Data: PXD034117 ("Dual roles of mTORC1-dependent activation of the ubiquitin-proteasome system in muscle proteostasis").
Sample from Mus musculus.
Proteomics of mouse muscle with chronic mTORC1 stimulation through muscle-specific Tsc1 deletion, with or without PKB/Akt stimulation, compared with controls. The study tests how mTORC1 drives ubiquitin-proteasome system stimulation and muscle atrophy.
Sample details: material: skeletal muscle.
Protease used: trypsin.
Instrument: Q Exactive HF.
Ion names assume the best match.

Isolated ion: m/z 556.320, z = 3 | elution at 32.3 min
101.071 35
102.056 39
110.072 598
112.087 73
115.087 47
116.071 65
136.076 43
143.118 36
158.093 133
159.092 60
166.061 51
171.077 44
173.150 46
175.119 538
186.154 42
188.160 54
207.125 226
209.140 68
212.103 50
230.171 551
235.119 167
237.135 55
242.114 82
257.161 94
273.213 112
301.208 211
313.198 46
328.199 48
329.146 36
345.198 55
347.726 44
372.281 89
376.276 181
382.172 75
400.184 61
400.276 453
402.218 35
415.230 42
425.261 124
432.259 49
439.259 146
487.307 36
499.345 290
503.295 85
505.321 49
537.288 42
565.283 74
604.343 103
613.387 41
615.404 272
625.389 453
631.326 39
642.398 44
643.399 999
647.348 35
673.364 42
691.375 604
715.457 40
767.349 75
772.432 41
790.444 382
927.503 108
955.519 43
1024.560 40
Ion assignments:
immonium H 110.072
immonium R-NH3 112.087
y1-NH3 158.093
y1 175.119
int PH-CO 207.125
int HV-CO 209.140
intact tag 230.171
int PH 235.119
int HV 237.135
int GSP 242.114
y2-NH3 257.161
a1 273.213
b1 301.208
y3-NH3 328.199
a2 372.281
b2 400.276
y4-NH3 415.230
y4 432.259
b7²⁺ 439.259
b3 499.345
y5 503.295
y6 604.343
a5 615.404
b5-H2O 625.389
b5 643.399
y7-H2O 673.364
y7 691.375
y8-H2O 772.432
y8 790.444
y9 927.503
y10 1024.560
Proposed sequence: (tmt)-AVVGSPHVSTASAVR (confident, 99%)
Modifications: a TMT 6/10/11-plex tag on the N-terminus | Theoretical neutral mass: 1665.9365 Da | Matched intensity: 80% | Source protein: Probable D-lactate dehydrogenase, mitochondrial (Ldhd, Q7TNG8) | Residues: 37-51 | Organism: Mus musculus | Neutral mass: 1665.938 Da | Residues whose order the peaks leave open: G4-S5, S12-V14